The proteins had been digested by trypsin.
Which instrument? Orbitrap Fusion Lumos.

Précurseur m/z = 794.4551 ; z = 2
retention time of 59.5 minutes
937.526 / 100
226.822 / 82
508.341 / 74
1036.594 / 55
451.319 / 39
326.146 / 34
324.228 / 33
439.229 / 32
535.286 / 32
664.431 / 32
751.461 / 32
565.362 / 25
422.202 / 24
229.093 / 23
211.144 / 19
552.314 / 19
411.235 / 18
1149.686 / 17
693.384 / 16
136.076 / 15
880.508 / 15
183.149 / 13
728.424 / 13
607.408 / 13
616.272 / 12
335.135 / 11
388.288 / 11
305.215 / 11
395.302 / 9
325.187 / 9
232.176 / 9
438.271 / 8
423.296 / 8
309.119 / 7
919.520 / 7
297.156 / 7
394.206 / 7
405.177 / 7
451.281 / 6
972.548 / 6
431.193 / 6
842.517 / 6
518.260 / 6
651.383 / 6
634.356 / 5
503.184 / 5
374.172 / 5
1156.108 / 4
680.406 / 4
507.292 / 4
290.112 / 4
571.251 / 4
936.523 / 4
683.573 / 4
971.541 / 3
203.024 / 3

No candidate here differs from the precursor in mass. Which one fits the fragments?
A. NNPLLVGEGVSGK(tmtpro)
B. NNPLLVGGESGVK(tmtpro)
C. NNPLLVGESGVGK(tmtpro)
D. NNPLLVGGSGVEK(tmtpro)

Answer: C
b and y ions matched in the spectrum: 13 for A, 12 for B, 15 for C and 11 for D.

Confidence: near certain
Peak identities:
ion	m/z
y1	451.32
y2	508.34
y3	607.41
y4	664.43
y5	751.46
y6	880.51
y7	937.53
y8	1036.59
y9	1149.69
y11++	680.41
b2	229.09
b3	326.15
b4	439.23
b5	552.31
b6	651.38
y7-H2O	919.52
y12-H2O++	728.42
b3-NH3	309.12
b4-NH3	422.20
b5-NH3	535.29
b6-NH3	634.36
a4	411.24
internal PL-CO	183.15
internal PL	211.14
internal PLL	324.23
internal NPL	325.19
internal PLLV	423.30
internal NPLL	438.27
whole tag	305.22